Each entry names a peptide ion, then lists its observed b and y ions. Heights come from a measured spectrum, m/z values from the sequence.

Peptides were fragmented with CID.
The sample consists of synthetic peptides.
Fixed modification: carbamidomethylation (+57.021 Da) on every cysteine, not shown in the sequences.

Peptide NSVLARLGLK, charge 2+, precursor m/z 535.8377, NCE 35
202.082 11 [b_2+]; 260.197 4 [y_2+]; 301.151 23 [b_3+];
317.218 6 [y_3+]; 321.190 1 [b_6++]; 329.224 1 [y_6++];
377.732 1 [b_7++]; 385.766 10 [y_7++]; 406.243 2 [b_8++];
414.235 6 [b_4+]; 430.302 14 [y_4+]; 435.300 25 [y_8++];
462.785 2 [b_9++]; 485.272 2 [b_5+]; 586.404 18 [y_5+];
641.373 14 [b_6+]; 657.441 65 [y_6+]; 754.457 10 [b_7+];
770.525 100 [y_7+]; 811.478 15 [b_8+]; 869.593 15 [y_8+];
924.562 33 [b_9+]; 956.625 2 [y_9+]

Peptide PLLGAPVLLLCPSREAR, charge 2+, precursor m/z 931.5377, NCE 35
324.228 8 [b_3+]; 375.199 8 [y_3+]; 381.250 15 [b_4+];
452.287 31 [b_5+]; 494.753 4 [y_8++]; 531.300 8 [y_4+];
549.340 10 [b_6+]; 551.295 12 [y_9++]; 618.332 3 [y_5+];
648.408 19 [b_7+]; 657.372 2 [y_11++]; 705.898 40 [y_12++];
715.385 29 [y_6+]; 741.417 28 [y_13++]; 744.442 3 [b_14++];
761.492 32 [b_8+]; 769.927 33 [y_14++]; 808.963 1 [b_15++];
826.469 42 [y_15++]; 844.482 14 [b_16++]; 874.576 23 [b_9+];
875.415 32 [y_7+]; 883.011 10 [y_16++]; 987.660 10 [b_10+];
988.499 12 [y_8+]; 1101.583 13 [y_9+]; 1147.691 5 [b_11+];
1214.667 17 [y_10+]; 1244.744 3 [b_12+]; 1313.736 7 [y_11+];
1331.776 1 [b_13+]; 1410.789 55 [y_12+]; 1481.826 1 [y_13+];
1487.877 15 [b_14+]; 1538.847 7 [y_14+]; 1616.919 100 [b_15+];
1651.931 2 [y_15+]; 1687.956 42 [b_16+]; 1765.015 3 [y_16+]

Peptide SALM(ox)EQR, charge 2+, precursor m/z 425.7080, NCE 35
159.076 8 [b_2+]; 175.119 8 [y_1+]; 272.160 8 [b_3+];
290.131 1 [y_4++]; 303.178 11 [y_2+]; 346.673 100 [y_5++];
382.192 8 [y_6++]; 419.196 4 [b_4+]; 432.220 12 [y_3+];
548.238 4 [b_5+]; 579.255 35 [y_4+]; 676.297 5 [b_6+];
692.340 27 [y_5+]; 763.377 1 [y_6+]

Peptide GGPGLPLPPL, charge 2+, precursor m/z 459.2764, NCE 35
132.102 1 [y_1+]; 212.103 1 [b_3+]; 229.155 1 [y_2+];
269.124 1 [b_4+]; 326.207 77 [y_3+]; 382.208 61 [b_5+];
439.292 1 [y_4+]; 479.261 1 [b_6+]; 536.344 80 [y_5+];
592.345 100 [b_7+]; 649.428 1 [y_6+]; 689.398 1 [b_8+];
706.450 1 [y_7+]; 786.451 1 [b_9+]; 803.503 1 [y_8+]

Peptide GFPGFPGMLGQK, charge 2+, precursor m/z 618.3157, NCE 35
205.097 1 [b_2+]; 275.171 1 [y_2+]; 302.150 1 [b_3+];
332.193 1 [y_3+]; 359.171 1 [b_4+]; 365.699 1 [y_7++];
439.234 1 [y_8++]; 445.277 1 [y_4+]; 467.744 1 [y_9++];
506.240 8 [b_5+]; 516.271 100 [y_10++]; 589.805 1 [y_11++];
603.293 1 [b_6+]; 633.339 1 [y_6+]; 660.314 1 [b_7+];
730.392 14 [y_7+]; 791.354 1 [b_8+]; 877.460 1 [y_8+];
904.439 1 [b_9+]; 934.482 2 [y_9+]; 961.460 1 [b_10+];
1031.534 3 [y_10+]; 1089.519 1 [b_11+]; 1178.603 1 [y_11+]

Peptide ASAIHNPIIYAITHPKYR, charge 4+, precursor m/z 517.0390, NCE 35
156.097 1 [y_3+++]; 159.076 1 [b_2+]; 175.119 1 [y_1+];
188.448 1 [y_4+++]; 230.114 1 [b_3+]; 234.134 1 [y_5+++];
282.169 1 [y_4++]; 297.653 1 [b_6++]; 305.512 1 [y_7+++];
329.191 1 [y_8+++]; 338.182 1 [y_2+]; 343.198 1 [b_4+];
346.180 3 [b_7++]; 350.698 1 [y_5++]; 383.545 9 [y_9+++];
401.222 3 [y_6++]; 402.722 14 [b_8++]; 421.240 10 [y_10+++];
457.764 8 [y_7++]; 458.935 4 [y_11+++]; 459.264 10 [b_9++];
466.277 3 [y_3+]; 480.257 3 [b_5+]; 491.286 6 [y_12+++];
493.283 14 [y_8++]; 501.609 5 [b_14+++]; 529.300 1 [y_13+++];
533.960 1 [b_15+++]; 540.795 5 [b_10++]; 563.330 2 [y_4+];
574.814 32 [y_9++]; 574.986 32 [y_14+++]; 594.299 3 [b_6+];
612.681 7 [y_15+++]; 631.356 100 [y_10++]; 636.360 34 [y_16+++];
665.371 8 [y_17+++]; 683.380 3 [b_13++]; 687.898 2 [y_11++];
691.352 3 [b_7+]; 700.389 2 [y_5+]; 736.425 2 [y_12++];
751.909 1 [b_14++]; 793.446 1 [y_13++]; 800.436 1 [b_15++];
801.437 1 [y_6+]; 804.436 8 [b_8+]; 864.483 1 [b_16++];
914.521 1 [y_7+]; 917.520 3 [b_9+]; 918.518 1 [y_15++];
946.015 1 [b_17++]; 954.036 1 [y_16++]; 985.558 1 [y_8+];
997.552 1 [y_17++]; 1080.584 1 [b_10+]; 1148.621 1 [y_9+];
1151.621 1 [b_11+]; 1261.705 1 [y_10+]

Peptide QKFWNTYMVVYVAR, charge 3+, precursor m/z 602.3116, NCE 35
173.116 1 [y_3++]; 175.119 3 [y_1+]; 246.156 10 [y_2+];
254.648 3 [y_4++]; 257.161 1 [b_2+]; 304.182 10 [y_5++];
345.224 26 [y_3+]; 352.679 1 [b_5++]; 353.716 8 [y_6++];
403.203 2 [b_6++]; 404.229 2 [b_3+]; 419.236 14 [y_7++];
484.735 24 [b_7++]; 500.768 9 [y_8++]; 508.288 100 [y_4+];
550.255 25 [b_8++]; 551.292 4 [y_9++]; 590.309 64 [b_4+];
607.356 76 [y_5+]; 608.313 21 [y_10++]; 649.324 43 [b_10++];
701.353 3 [y_11++]; 704.352 2 [b_5+]; 706.425 52 [y_6+];
730.855 23 [b_11++]; 774.887 3 [y_12++]; 780.389 15 [b_12++];
805.399 6 [b_6+]; 815.908 5 [b_13++]; 837.465 44 [y_7+];
968.462 10 [b_7+]; 1000.528 7 [y_8+]; 1099.503 8 [b_8+];
1101.576 1 [y_9+]; 1198.571 4 [b_9+]; 1215.619 1 [y_10+];
1297.640 1 [b_10+]

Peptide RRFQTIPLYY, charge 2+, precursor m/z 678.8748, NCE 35
313.210 5 [b_2+]; 345.145 45 [y_2+]; 345.196 45 [b_5++];
401.738 13 [b_6++]; 450.264 26 [b_7++]; 458.229 1 [y_3+];
460.278 3 [b_3+]; 506.806 67 [b_8++]; 555.281 47 [y_4+];
588.336 100 [b_4+]; 588.338 100 [b_9++]; 668.365 5 [y_5+];
689.384 2 [b_5+]; 769.413 2 [y_6+]; 802.468 35 [b_6+];
897.472 1 [y_7+]; 899.521 2 [b_7+]; 1012.605 8 [b_8+];
1044.540 1 [y_8+]; 1175.668 1 [b_9+]; 1200.641 2 [y_9+]

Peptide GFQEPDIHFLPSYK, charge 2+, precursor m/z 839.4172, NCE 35
310.176 3 [y_2+]; 333.156 3 [b_3+]; 397.208 3 [y_3+];
446.240 1 [y_7++]; 462.198 11 [b_4+]; 494.261 61 [y_4+];
502.782 2 [y_8++]; 536.248 2 [b_9++]; 592.790 3 [b_10++];
607.345 19 [y_5+]; 608.822 14 [y_10++]; 641.317 2 [b_11++];
673.343 5 [y_11++]; 674.278 2 [b_6+]; 684.833 1 [b_12++];
737.372 11 [y_12++]; 754.413 16 [y_6+]; 766.364 5 [b_13++];
787.362 11 [b_7+]; 810.906 11 [y_13++]; 891.472 29 [y_7+];
924.421 11 [b_8+]; 1004.556 19 [y_8+]; 1071.489 25 [b_9+];
1119.583 7 [y_9+]; 1184.573 78 [b_10+]; 1216.636 100 [y_10+];
1281.626 3 [b_11+]; 1345.679 20 [y_11+]; 1368.658 2 [b_12+];
1473.737 1 [y_12+]; 1531.722 9 [b_13+]

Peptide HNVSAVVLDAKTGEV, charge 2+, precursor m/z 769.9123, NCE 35
247.129 1 [y_2+]; 252.109 20 [b_2+]; 304.150 1 [y_3+];
351.178 19 [b_3+]; 354.195 6 [b_7++]; 360.182 1 [y_7++];
405.198 11 [y_4+]; 410.737 2 [b_8++]; 438.210 6 [b_4+];
466.258 1 [y_9++]; 468.251 1 [b_9++]; 503.769 2 [b_10++];
509.247 20 [b_5+]; 533.293 26 [y_5+]; 551.311 1 [y_11++];
604.330 100 [y_6+]; 608.315 70 [b_6+]; 618.341 20 [b_12++];
644.361 1 [y_13++]; 646.852 8 [b_13++]; 701.383 7 [y_14++];
707.383 76 [b_7+]; 711.373 53 [b_14++]; 719.357 57 [y_7+];
820.468 60 [b_8+]; 832.441 59 [y_8+]; 931.509 67 [y_9+];
935.495 100 [b_9+]; 1006.532 60 [b_10+]; 1030.578 32 [y_10+];
1101.615 18 [y_11+]; 1134.627 31 [b_11+]; 1188.647 57 [y_12+];
1235.674 2 [b_12+]; 1287.715 49 [y_13+]; 1292.696 1 [b_13+];
1401.758 22 [y_14+]; 1421.738 1 [b_14+]

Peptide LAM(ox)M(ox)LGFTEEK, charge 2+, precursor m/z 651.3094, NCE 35
185.128 1 [b_2+]; 276.155 7 [y_2+]; 327.161 1 [y_5++];
332.164 5 [b_3+]; 405.198 6 [y_3+]; 412.213 2 [y_7++];
479.199 9 [b_4+]; 485.731 1 [y_8++]; 506.246 20 [y_4+];
559.249 100 [y_9++]; 592.283 23 [b_5+]; 594.767 25 [y_10++];
710.336 63 [y_6+]; 796.373 12 [b_7+]; 823.420 20 [y_7+];
897.421 5 [b_8+]; 970.455 31 [y_8+]; 1026.464 9 [b_9+];
1117.490 11 [y_9+]; 1155.506 9 [b_10+]; 1188.527 2 [y_10+]

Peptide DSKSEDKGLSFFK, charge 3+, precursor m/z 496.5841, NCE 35
147.113 3 [y_1+]; 166.084 1 [b_3++]; 203.066 7 [b_2+];
221.128 1 [y_3++]; 264.644 1 [y_4++]; 274.122 1 [b_5++];
294.181 8 [y_2+]; 321.186 1 [y_5++]; 331.161 4 [b_3+];
331.635 4 [b_6++]; 349.697 2 [y_6++]; 395.682 2 [b_7++];
413.745 57 [y_7++]; 418.193 8 [b_4+]; 424.193 8 [b_8++];
441.250 9 [y_3+]; 480.735 6 [b_9++]; 524.251 3 [b_10++];
528.282 51 [y_4+]; 535.779 4 [y_9++]; 547.236 41 [b_5+];
579.295 90 [y_10++]; 597.786 8 [b_11++]; 641.366 16 [y_5+];
643.343 64 [y_11++]; 662.263 42 [b_6+]; 671.320 15 [b_12++];
686.859 18 [y_12++]; 698.387 100 [y_6+]; 790.358 12 [b_7+];
826.482 3 [y_7+]; 847.379 2 [b_8+]; 941.509 2 [y_8+];
960.463 2 [b_9+]; 1047.495 1 [b_10+]; 1070.552 1 [y_9+];
1157.584 1 [y_10+]; 1194.564 1 [b_11+]

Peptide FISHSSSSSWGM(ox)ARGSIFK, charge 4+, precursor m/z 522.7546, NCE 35
147.113 1 [y_1+]; 204.136 1 [y_3++]; 243.129 1 [b_4++];
260.157 1 [y_7+++]; 261.160 9 [b_2+]; 276.163 1 [y_5++];
286.645 1 [b_5++]; 294.181 1 [y_2+]; 328.176 1 [y_9+++];
330.161 2 [b_6++]; 348.192 1 [b_3+]; 354.214 1 [y_6++];
373.677 2 [b_7++]; 389.732 1 [y_7++]; 390.203 11 [y_10+++];
407.265 1 [y_3+]; 417.193 4 [b_8++]; 419.213 11 [y_11+++];
448.224 5 [y_12+++]; 460.709 3 [b_9++]; 463.250 2 [y_8++];
477.235 3 [y_13+++]; 485.251 4 [b_4+]; 491.761 46 [y_9++];
494.297 2 [y_4+]; 506.245 6 [y_14+++]; 513.233 4 [b_14+++];
532.240 1 [b_15+++]; 535.256 1 [y_15+++]; 551.319 1 [y_5+];
553.749 5 [b_10++]; 561.251 1 [b_16+++]; 572.283 1 [b_5+];
580.942 2 [y_16+++]; 582.259 2 [b_11++]; 584.800 35 [y_10++];
598.946 4 [b_17+++]; 609.953 100 [y_17+++]; 628.316 33 [y_11++];
647.648 10 [y_18+++]; 647.969 10 [b_18+++]; 655.777 2 [b_12++];
659.315 4 [b_6+]; 671.832 13 [y_12++]; 691.296 2 [b_13++];
707.420 2 [y_6+]; 715.348 9 [y_13++]; 746.347 4 [b_7+];
758.864 3 [y_14++]; 769.346 1 [b_14++]; 778.457 1 [y_7+];
797.857 1 [b_15++]; 802.380 5 [y_15++]; 833.379 4 [b_8+];
841.373 1 [b_16++]; 897.915 1 [b_17++]; 914.426 1 [y_17++];
920.411 4 [b_9+]; 971.449 1 [b_18++]; 982.514 1 [y_9+]

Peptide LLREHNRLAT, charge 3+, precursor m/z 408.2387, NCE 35
120.066 3 [y_1+]; 191.103 1 [y_2+]; 192.142 1 [b_3++];
227.175 1 [b_2+]; 304.187 1 [y_3+]; 325.193 23 [b_5++];
356.198 4 [y_6++]; 382.214 12 [b_6++]; 420.720 1 [y_7++];
460.265 21 [b_7++]; 460.288 21 [y_4+]; 498.770 34 [y_8++];
512.319 4 [b_4+]; 516.807 11 [b_8++]; 552.325 100 [b_9++];
555.312 47 [y_9++]; 574.331 17 [y_5+]; 649.378 1 [b_5+];
711.390 1 [y_6+]; 763.421 1 [b_6+]; 840.432 1 [y_7+]